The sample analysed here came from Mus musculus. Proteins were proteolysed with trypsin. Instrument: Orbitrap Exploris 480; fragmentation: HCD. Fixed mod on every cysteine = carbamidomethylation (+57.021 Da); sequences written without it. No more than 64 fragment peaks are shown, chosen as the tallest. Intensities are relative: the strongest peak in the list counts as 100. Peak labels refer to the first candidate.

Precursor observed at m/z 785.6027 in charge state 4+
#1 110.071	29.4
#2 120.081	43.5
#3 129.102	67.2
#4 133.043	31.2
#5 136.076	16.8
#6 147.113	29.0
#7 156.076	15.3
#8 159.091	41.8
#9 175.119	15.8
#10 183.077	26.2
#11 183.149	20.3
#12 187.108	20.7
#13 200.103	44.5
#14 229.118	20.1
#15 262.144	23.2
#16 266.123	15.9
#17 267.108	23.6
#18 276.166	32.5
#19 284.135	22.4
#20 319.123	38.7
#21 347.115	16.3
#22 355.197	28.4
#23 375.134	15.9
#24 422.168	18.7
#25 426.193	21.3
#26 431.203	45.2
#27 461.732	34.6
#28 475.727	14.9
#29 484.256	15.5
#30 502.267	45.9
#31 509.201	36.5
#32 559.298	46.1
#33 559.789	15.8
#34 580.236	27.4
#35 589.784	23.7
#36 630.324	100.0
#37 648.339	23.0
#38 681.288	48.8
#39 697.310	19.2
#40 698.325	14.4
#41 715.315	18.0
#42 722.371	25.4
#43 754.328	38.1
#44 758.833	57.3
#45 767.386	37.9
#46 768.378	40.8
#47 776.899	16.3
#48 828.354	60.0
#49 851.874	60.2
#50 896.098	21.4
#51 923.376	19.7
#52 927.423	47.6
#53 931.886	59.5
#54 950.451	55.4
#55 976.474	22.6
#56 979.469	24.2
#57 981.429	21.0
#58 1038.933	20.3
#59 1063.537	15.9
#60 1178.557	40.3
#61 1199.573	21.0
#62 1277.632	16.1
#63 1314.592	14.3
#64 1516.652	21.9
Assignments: 129.102: y1-H2O, 851.874: y15(2+), 828.354: y7, 931.886: y16(2+), 758.833: y14(2+), 950.451: b9, 681.288: y6, 927.423: y8, 200.103: b2, 120.081: immonium F, 159.091: immonium W, 1178.557: b11, 319.123: internal CW-CO, 754.328: b7, 509.201: y4, 133.043: immonium C(cam), 110.071: immonium H, 147.113: y1, 355.197: internal TGPV, 580.236: y5, 183.077: b2-NH3, 589.784: b11(2+), 262.144: y2, 1516.652: y14, 426.193: b8(2+), 981.429: y17(2+), 1199.573: y11, 1038.933: y18(2+), 229.118: internal LD, 923.376: y16-NH3(2+), 697.310: b6, 422.168: y3, 715.315: y13(2+), 347.115: internal CW, 1277.632: b12, 375.134: internal DVC, 1063.537: b10, 475.727: b9(2+), 1314.592: y12
Top hit: AQQMHTGPVLDVCWSDDGSKVFTASCDK (firm, 99%)
PTMs: only the fixed ones; Chemical formula: C132H203N37O46S3; Calculated monoisotopic mass: 3138.3845 Da; Precursor mass error: -0.9 ppm; Matched intensity: 64%; Bond coverage: 21 of 27; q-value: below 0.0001; Order not fixed by the main ion series: A1-Q2, Q3-T6, G18-K20